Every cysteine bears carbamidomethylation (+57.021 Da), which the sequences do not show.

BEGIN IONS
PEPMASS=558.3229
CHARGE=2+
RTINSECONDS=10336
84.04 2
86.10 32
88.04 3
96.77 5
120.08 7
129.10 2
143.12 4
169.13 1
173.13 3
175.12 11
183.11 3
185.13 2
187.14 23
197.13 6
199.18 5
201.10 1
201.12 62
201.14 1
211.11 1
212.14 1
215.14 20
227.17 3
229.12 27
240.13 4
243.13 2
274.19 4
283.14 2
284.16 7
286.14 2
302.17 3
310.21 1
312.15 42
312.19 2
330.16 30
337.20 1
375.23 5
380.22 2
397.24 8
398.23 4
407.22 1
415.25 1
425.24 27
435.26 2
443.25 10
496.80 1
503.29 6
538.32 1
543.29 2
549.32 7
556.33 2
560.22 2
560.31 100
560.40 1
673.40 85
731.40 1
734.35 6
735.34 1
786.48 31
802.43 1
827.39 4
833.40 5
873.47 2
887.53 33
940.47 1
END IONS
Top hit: DLTLLGQTVR (prob. 0.99)
Molecular formula: C48H86N14O16 | Theoretical neutral mass: 1114.6346 Da | Bond coverage: 8 of 9 | Observed mass: 1114.631 Da
Peak identities: {"y5": 560.31, "y6": 673.40, "a2": 201.12, "b3-H2O": 312.15, "y8": 887.53, "immonium L/I": 86.10, "y7": 786.48, "b3": 330.16, "b2": 229.12, "b4-H2O": 425.24, "int(LT-CO)": 187.14, "int(LT)": 215.14, "y1": 175.12, "b4": 443.25, "precursor-H2O^2+": 549.32, "y4": 503.29, "int(LT-H2O)": 197.13, "y3": 375.23, "int(LL-CO)": 199.18, "y2": 274.19, "int(LL)": 227.17, "a3": 302.17, "a1": 88.04, "b5": 556.33, "immonium Q-NH3": 84.04, "y5-NH3": 543.29, "y8-H2O^2+": 435.26, "b5-H2O": 538.32, "y6^2+": 337.20, "b2-H2O": 211.11}

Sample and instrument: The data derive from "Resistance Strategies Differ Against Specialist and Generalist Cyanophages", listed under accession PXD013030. Recorded for this sample: organism: Synechococcus; treatment: cyanophage infection. Protease for the digest: trypsin. Instrument: Q Exactive; fragmentation: HCD.